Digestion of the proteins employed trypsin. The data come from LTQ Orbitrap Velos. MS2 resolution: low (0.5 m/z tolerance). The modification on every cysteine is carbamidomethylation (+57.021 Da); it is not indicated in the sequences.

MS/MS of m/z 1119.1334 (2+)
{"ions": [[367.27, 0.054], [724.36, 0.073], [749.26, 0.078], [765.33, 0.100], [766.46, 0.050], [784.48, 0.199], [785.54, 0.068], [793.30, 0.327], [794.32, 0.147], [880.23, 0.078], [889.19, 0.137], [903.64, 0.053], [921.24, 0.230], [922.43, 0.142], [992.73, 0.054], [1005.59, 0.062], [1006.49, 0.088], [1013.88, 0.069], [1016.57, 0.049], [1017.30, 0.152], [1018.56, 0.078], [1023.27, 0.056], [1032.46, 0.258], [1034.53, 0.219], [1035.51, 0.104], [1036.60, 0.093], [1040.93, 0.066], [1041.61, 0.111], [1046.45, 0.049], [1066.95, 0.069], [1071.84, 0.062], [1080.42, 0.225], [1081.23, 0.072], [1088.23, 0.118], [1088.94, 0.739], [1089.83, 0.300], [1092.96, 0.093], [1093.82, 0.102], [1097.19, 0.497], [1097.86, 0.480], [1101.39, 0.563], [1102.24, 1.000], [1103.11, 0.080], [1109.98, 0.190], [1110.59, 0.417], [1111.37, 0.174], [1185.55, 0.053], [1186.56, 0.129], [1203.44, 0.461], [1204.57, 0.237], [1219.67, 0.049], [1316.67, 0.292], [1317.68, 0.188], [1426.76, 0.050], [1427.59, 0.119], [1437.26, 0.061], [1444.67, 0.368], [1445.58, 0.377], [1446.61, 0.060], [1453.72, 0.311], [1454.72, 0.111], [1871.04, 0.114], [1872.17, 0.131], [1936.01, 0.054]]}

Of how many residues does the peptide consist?
Residues: 20.

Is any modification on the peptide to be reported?
Yes; cyclisation to pyroglutamate on the N-terminus.

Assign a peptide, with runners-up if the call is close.
[-17.0265]-QVRPVTEKLPANHPLLTGQR (99%)

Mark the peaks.
1203.44 → y11
1445.58 → y13 13C
1444.67 → y13
793.30 → b7
1453.72 → b13
1316.67 → y12 or b12
1204.57 → y11 13C
921.24 → y8 or b8
1034.53 → b9
784.48 → y7
1109.98 → parent-H2O 2+
1017.30 → b9-NH3 or y9-H2O
794.32 → b7 13C
889.19 → b16 2+
1872.17 → y17 13C
1186.56 → y11-NH3
1427.59 → y13-NH3
1871.04 → y17
1454.72 → b13 13C
765.33 → a7
1006.49 → a9
1018.56 → y9-NH3
1013.88 → y18 2+
785.54 → y7 13C
367.27 → b3
1426.76 → y13-H2O
1016.57 → b9-H2O

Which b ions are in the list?
b3, b7, b9, b13 and b16.

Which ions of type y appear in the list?
y7, y11, y13, y17 and y18.

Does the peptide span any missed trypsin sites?
It contains 1, located after K8.